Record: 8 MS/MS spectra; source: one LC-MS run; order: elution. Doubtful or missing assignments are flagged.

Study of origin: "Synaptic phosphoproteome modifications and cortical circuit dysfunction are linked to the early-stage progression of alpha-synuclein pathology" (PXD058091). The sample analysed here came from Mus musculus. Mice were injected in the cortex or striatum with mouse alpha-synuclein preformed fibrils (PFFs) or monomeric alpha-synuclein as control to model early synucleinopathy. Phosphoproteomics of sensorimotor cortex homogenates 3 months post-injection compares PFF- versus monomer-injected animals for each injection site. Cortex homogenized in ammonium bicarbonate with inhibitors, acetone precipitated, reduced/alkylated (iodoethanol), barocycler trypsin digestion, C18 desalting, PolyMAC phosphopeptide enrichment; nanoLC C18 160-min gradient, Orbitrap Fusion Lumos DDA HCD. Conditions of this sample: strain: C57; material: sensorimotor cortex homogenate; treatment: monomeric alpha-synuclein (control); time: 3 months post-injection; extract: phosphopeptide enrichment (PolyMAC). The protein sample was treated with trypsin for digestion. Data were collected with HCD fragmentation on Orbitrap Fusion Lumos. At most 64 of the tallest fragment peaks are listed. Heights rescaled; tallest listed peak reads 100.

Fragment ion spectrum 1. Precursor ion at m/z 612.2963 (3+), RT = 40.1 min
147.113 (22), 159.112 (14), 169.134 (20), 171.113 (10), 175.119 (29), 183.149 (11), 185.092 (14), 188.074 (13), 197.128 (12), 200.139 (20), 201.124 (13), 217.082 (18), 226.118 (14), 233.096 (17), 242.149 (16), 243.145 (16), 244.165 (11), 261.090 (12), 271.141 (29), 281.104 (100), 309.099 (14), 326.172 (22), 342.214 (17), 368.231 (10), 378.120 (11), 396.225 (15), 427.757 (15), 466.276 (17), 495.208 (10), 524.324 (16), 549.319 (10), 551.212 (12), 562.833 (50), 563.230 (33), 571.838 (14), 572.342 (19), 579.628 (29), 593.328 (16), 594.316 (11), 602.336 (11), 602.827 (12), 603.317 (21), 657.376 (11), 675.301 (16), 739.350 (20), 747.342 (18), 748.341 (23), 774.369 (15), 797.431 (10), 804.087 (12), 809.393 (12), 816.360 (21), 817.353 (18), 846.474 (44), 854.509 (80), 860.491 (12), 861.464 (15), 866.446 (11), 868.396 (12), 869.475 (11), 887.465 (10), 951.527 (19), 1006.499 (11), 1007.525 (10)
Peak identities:
147.113 → y1+
244.165 → y2+
846.474 → y8+
1006.499 → y9+
675.301 → b5+
495.208 → b8++
579.628 → prec-H3PO4+++
Ranked matches:
#1 T[Phospho]RSLHGPC[Carbamidomethyl]PVTTFGPK [0.70]
#2 TRS[Phospho]LHGPC[Carbamidomethyl]PVTTFGPK [0.20]
Same sequence; the site is what is uncertain.
From protein: NAD kinase (Nadk, P58058)
Location: 62-77

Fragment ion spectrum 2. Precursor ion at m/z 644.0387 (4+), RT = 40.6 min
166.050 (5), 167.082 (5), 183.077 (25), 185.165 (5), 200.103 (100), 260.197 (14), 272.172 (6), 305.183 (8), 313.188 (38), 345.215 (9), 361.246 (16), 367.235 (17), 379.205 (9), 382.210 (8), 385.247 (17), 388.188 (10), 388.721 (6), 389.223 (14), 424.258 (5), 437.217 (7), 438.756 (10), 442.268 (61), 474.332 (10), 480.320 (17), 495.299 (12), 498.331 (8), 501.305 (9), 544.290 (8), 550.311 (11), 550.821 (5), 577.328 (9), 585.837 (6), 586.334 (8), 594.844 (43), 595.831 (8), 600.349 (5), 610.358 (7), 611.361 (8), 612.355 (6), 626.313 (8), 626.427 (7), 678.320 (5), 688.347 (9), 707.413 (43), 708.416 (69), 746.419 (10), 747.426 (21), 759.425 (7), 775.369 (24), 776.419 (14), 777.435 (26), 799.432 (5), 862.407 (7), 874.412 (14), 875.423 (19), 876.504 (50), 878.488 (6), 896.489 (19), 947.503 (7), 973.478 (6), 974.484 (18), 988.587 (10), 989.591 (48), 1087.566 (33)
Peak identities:
305.183 → y3+
501.305 → y5+
799.432 → y8+
896.489 → y9+
878.488 → y9-H2O+
Ranked matches:
#1 DGSTRLS[Phospho]LDDDGNHNPPSNPVTGK [0.40]
#2 DGS[Phospho]TRLSLDDDGNHNPPSNPVTGK [0.15]
#3 DGST[Phospho]RLSLDDDGNHNPPSNPVTGK [0.05]
Same sequence; the site is what is uncertain.

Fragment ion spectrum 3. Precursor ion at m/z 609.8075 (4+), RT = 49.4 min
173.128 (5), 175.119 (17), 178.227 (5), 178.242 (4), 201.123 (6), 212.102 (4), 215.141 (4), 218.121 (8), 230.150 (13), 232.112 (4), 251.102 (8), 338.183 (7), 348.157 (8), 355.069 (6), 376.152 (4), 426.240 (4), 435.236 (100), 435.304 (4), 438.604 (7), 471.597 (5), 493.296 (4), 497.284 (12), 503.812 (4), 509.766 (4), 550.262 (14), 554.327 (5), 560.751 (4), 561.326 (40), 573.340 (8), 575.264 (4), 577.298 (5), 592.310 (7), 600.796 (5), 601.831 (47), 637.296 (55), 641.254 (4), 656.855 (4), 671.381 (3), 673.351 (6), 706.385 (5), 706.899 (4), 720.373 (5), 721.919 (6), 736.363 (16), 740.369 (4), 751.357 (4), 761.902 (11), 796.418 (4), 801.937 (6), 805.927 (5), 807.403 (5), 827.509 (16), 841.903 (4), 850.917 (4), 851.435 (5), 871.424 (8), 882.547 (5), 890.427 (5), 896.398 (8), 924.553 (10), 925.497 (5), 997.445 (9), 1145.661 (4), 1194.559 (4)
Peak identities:
175.119 → y1+
338.183 → y2+
435.236 → y3+
218.121 → y3++
550.262 → y4+
637.296 → y5+
736.363 → y6+
896.398 → y7+
997.445 → y8+
201.123 → b2+
882.547 → b8+
850.917 → b15++
1145.661 → b11-H3PO4+
573.340 → b11-H3PO4++
721.919 → b14-H3PO4++
761.902 → b14-H2O++
801.937 → b15-H3PO4++
173.128 → a2+
212.102 → int. PN
215.141 → int. LT
230.150 → int. TK
376.152 → int. DPY
554.327 → int. PNLTK
Ranked matches:
#1 VTKPNLTKPPS[Phospho]PVTC[Carbamidomethyl]VSDPYR [0.90]
#2 VTKPNLT[Phospho]KPPSPVTC[Carbamidomethyl]VSDPYR [0.05]
Same sequence; the site is what is uncertain.
Modified residues: phosphorylation on S11 and carbamidomethylation on C15
Precursor mass error: +3.6 ppm
From protein: Terminal uridylyltransferase 7 (Tut7, Q5BLK4)
Location: 635-655

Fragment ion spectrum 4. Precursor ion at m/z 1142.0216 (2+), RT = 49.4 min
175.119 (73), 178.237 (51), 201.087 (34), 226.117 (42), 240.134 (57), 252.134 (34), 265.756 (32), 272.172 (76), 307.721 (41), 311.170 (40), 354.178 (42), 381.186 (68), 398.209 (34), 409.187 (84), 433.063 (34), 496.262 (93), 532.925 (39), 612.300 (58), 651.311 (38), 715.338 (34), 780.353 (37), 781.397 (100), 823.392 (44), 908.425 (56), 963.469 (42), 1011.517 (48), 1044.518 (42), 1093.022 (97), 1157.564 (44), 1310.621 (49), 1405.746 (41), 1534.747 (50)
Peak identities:
175.119 → y1+
496.262 → y4+
781.397 → y7+
409.187 → b4+
651.311 → b6+
780.353 → b7+
381.186 → a4+
Ranked matches:
#1 DVGHLEEGASGGLLS[Phospho]PSTPHSR [0.85]
Modified residues: phosphorylation on S15
Precursor mass error: -1.8 ppm
From protein: 182 kDa tankyrase-1-binding protein (Tnks1bp1, P58871)
Location: 1008-1029

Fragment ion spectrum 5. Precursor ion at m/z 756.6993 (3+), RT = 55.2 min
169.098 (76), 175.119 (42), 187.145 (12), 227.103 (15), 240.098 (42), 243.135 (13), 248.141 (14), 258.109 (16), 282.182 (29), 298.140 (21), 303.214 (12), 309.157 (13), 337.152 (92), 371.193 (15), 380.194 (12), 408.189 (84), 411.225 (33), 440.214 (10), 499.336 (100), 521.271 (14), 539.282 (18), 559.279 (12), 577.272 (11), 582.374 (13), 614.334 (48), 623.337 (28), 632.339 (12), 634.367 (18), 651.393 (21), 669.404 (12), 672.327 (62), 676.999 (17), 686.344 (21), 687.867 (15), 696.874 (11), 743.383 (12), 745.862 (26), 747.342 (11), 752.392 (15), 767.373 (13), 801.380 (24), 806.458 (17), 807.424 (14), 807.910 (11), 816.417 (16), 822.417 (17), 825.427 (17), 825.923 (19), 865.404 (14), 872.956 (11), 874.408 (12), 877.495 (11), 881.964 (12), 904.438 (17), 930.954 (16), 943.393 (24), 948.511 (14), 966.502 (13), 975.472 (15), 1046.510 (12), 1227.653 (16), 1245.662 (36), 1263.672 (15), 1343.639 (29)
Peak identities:
175.119 → y1+
303.214 → y2+
499.336 → y4+
767.373 → y6+
904.438 → y7+
975.472 → y8+
1046.510 → y9+
559.279 → y10++
1343.639 → y12+
672.327 → y12++
745.862 → y13++
874.408 → y15++
930.954 → y16++
676.999 → y18+++
240.098 → b2+
337.152 → b3+
408.189 → b4+
521.271 → b5+
582.374 → y5-H3PO4+
669.404 → y6-H3PO4+
806.458 → y7-H3PO4+
877.495 → y8-H3PO4+
1245.662 → y12-H3PO4+
623.337 → y12-H3PO4++
696.874 → y13-H3PO4++
801.380 → y14-NH3++
825.427 → y15-H3PO4++
865.404 → y15-H2O++
881.964 → y16-H3PO4++
309.157 → a3+
380.194 → a4+
169.098 → int. PA
227.103 → int. PE
243.135 → int. LE
258.109 → int. EQ
282.182 → int. PAL
298.140 → int. PEA
371.193 → int. LEQ
411.225 → int. PALE
440.214 → int. PEAAA
539.282 → int. PALEQ
577.272 → int. PEAAAH
825.923 → y15-H3PO4++ isotope
Ranked matches:
#1 [Gln->pyro-Glu]-QQPALEQFPEAAAHST[Phospho]PVKR [0.95]
Modified residues: cyclisation to pyroglutamate on the N-terminus and phosphorylation on T16
Precursor mass error: +1.1 ppm

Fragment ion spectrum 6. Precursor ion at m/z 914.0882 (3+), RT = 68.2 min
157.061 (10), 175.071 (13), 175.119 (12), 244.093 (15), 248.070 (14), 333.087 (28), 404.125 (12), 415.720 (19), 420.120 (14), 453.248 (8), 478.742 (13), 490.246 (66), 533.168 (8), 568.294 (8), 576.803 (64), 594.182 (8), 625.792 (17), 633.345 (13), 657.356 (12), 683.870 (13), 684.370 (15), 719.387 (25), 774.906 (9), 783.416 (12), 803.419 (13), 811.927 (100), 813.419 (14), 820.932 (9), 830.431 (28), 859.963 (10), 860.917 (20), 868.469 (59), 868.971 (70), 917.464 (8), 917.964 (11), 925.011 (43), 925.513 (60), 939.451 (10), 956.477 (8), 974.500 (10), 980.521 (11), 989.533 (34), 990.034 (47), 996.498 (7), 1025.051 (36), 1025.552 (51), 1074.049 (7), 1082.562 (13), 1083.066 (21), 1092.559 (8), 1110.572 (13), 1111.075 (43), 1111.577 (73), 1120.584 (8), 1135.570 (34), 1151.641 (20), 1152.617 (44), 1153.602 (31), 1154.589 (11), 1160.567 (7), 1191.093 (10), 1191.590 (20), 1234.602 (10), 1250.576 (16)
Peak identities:
175.119 → y1+
490.246 → y4+
830.431 → y7+
415.720 → y7++
1250.576 → y11+
625.792 → y11++
860.917 → y16++
917.464 → y17++
1074.049 → y20++
175.071 → b2+
594.182 → b6+
956.477 → y9-H3PO4+
478.742 → y9-H3PO4++
576.803 → y11-H3PO4++
633.345 → y12-H3PO4++
683.870 → y13-H3PO4++
719.387 → y14-H3PO4++
783.416 → y15-H3PO4++
811.927 → y16-H3PO4++
868.469 → y17-H3PO4++
925.011 → y18-H3PO4++
989.533 → y19-H3PO4++
1025.051 → y20-H3PO4++
1082.562 → y21-H3PO4++
1111.075 → y22-H3PO4++
1191.093 → y23-H3PO4++
157.061 → b2-H2O+
244.093 → b3-H2O+
404.125 → b4-H2O+
1234.602 → b25-H3PO4++
248.070 → int. SC[Carbamidomethyl]
333.087 → int. C[Carbamidomethyl]GD
420.120 → int. SC[Carbamidomethyl]GD
684.370 → y13-H3PO4++ isotope
868.971 → y17-H3PO4++ isotope
917.964 → y17++ isotope
925.513 → y18-H3PO4++ isotope
990.034 → y19-H3PO4++ isotope
1025.552 → y20-H3PO4++ isotope
1083.066 → y21-H3PO4++ isotope
1111.577 → y22-H3PO4++ isotope
1191.590 → y23-H3PO4++ isotope
Ranked matches:
#1 SSSC[Carbamidomethyl]GDAELLGQATLPVGS[Phospho]PSRPMSR [0.99]
Modified residues: carbamidomethylation on C4 and phosphorylation on S19
Precursor mass error: +2.6 ppm
From protein: Phospholipid transfer protein C2CD2L (C2cd2l, Q80X80)
Location: 356-381

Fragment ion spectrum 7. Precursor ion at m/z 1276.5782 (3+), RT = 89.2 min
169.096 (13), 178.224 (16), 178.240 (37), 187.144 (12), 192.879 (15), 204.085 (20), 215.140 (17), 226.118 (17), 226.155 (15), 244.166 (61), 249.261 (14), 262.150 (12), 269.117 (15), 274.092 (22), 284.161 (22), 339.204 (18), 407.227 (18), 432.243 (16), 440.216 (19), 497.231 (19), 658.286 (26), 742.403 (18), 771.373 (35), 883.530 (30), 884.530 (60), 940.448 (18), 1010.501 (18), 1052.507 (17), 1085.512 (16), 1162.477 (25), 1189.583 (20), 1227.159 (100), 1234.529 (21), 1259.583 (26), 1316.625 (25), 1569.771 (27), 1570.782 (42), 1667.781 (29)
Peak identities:
244.166 → y2+
407.227 → y3+
1052.507 → y10+
1189.583 → y11+
1667.781 → y15+
215.140 → b2+
226.155 → y2-H2O+
284.161 → b3-H3PO4+
658.286 → b6-H3PO4+
771.373 → b7-H3PO4+
187.144 → a2+
Ranked matches:
#1 TLS[Phospho]MENIQSLNAAYATSGPMYLSDHEGVASTTYPK [0.60]
#2 TLSMENIQSLNAAYATS[Phospho]GPMYLSDHEGVASTTYPK [0.05]
#3 TLSMENIQS[Phospho]LNAAYATSGPMYLSDHEGVASTTYPK [0.05]
Same sequence; the site is what is uncertain.

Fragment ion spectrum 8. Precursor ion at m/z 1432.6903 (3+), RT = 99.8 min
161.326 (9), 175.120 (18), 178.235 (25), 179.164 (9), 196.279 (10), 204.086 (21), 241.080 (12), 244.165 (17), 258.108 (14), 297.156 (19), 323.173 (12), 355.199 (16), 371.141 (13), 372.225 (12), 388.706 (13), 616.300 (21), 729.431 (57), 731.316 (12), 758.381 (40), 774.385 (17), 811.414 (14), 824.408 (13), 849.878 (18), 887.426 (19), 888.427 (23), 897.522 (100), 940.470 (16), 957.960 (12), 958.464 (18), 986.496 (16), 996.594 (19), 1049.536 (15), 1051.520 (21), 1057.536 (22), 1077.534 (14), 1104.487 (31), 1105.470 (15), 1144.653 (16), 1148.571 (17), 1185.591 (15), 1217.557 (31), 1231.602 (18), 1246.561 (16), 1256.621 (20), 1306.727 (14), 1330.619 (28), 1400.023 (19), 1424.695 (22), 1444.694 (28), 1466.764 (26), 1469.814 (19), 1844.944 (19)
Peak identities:
244.165 → y2+
372.225 → y3+
616.300 → y5+
731.316 → y6+
1104.487 → y10+
1217.557 → y11+
1444.694 → y13+
1844.944 → y17+
1049.536 → y20++
1246.561 → b10+
355.199 → y3-NH3+
940.470 → b8-H3PO4+
1077.534 → b9-H3PO4+
1148.571 → b10-H3PO4+
774.385 → b14-H3PO4++
849.878 → b15-H2O++
957.960 → b18-H3PO4++
1400.023 → prec-H3PO4+++
297.156 → int. PAQ
958.464 → b18-H3PO4++ isotope
Ranked matches:
#1 LRTES[Phospho]IEEHATPNSAPAQWPGVSSLINLLSSAQDEDQPK [0.60]
#2 LRT[Phospho]ESIEEHATPNSAPAQWPGVSSLINLLSSAQDEDQPK [0.30]
Same sequence; the site is what is uncertain.
From protein: DmX-like protein 2 (Dmxl2, Q8BPN8)
Location: 2296-2334